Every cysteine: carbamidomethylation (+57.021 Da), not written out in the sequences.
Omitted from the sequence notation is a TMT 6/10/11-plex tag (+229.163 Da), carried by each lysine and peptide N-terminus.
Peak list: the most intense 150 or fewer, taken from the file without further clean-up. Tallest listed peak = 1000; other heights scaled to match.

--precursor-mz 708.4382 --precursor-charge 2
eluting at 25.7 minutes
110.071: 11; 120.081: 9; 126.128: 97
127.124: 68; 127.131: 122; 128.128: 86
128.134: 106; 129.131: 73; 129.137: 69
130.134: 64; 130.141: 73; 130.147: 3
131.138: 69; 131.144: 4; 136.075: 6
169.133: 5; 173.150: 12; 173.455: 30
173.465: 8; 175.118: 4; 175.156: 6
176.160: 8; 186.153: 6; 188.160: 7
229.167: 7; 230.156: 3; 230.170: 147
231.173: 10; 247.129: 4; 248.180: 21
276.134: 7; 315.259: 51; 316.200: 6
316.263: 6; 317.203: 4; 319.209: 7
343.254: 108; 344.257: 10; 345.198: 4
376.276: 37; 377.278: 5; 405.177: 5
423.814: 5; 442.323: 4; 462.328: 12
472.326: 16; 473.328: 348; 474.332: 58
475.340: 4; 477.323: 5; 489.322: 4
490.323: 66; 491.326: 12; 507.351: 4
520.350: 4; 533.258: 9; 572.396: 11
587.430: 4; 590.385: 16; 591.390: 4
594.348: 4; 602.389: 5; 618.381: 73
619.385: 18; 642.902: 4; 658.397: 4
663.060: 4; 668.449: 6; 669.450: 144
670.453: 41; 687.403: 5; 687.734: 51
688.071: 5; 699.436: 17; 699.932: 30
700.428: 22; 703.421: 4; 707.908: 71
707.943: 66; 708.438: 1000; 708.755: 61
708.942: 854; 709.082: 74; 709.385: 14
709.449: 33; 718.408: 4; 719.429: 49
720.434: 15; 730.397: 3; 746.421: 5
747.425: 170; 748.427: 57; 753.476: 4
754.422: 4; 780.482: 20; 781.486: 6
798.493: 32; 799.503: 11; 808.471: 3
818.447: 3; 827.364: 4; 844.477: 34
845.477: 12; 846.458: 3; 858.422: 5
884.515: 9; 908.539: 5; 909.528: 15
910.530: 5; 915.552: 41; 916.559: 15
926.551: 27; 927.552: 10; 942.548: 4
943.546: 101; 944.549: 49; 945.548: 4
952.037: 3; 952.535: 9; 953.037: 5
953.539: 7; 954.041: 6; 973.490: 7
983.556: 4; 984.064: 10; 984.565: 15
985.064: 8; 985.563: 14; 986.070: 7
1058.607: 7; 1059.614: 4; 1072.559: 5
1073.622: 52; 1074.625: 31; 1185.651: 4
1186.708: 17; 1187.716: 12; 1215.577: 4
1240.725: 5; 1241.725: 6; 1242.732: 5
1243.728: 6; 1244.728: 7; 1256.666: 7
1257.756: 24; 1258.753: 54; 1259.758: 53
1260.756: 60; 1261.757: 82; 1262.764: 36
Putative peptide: LFQEPVPK, very strong
Calculated mass: 1414.8590 Da; Precursor error: +2.0 ppm; Intensity explained: 80%; Bonds covered: 7 of 7; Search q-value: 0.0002; Order not shown by the fragments: none
Fragment assignments: 120.081: immonium F; 126.128: reporter ion; 127.124: reporter ion; 127.131: reporter ion; 128.128: reporter ion; 128.134: reporter ion; 129.131: reporter ion; 129.137: reporter ion; 130.134: reporter ion; 130.141: reporter ion; 130.147: reporter ion; 131.138: reporter ion; 131.144: reporter ion; 230.170: tag ion; 231.173: tag ion 13C; 276.134: int(FQ); 315.259: a(1); 316.263: a(1) 13C; 343.254: b(1); 344.257: b(1) 13C; 376.276: y(1); 377.278: y(1) 13C; 405.177: int(FQE); 462.328: a(2); 473.328: y(2); 474.332: y(2) 13C; 490.323: b(2); 491.326: b(2) 13C; 572.396: y(3); 590.385: a(3); 591.390: a(3) 13C; 618.381: b(3); 619.385: b(3) 13C; 669.450: y(4); 670.453: y(4) 13C; 699.436: p-H2O^2+; 708.438: p^2+; 708.942: p^2+ 13C; 709.449: p^2+ 13C2; 719.429: a(4); 720.434: a(4) 13C; 730.397: b(4)-NH3; 747.425: b(4); 748.427: b(4) 13C; 780.482: y(5)-H2O; 781.486: y(5)-H2O 13C; 798.493: y(5); 799.503: y(5) 13C; 844.477: b(5); 845.477: b(5) 13C; 908.539: y(6)-H2O; 909.528: y(6)-NH3; 910.530: y(6)-NH3 13C; 915.552: a(6); 916.559: a(6) 13C; 926.551: y(6); 927.552: y(6) 13C; 943.546: b(6); 944.549: b(6) 13C; 945.548: b(6) 13C2; 1073.622: y(7); 1074.625: y(7) 13C
Probable co-eluting peptide: LVSEYMSK [z=2] - 442.323: b(2); 594.348: y(3); 658.397: b(4); 973.490: y(6); 1072.559: y(7)

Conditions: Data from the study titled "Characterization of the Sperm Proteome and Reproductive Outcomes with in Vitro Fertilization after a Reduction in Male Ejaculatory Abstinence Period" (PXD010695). organism=Homo sapiens. The enzyme used for digestion was trypsin. Instrument and fragmentation method: Orbitrap Fusion, HCD.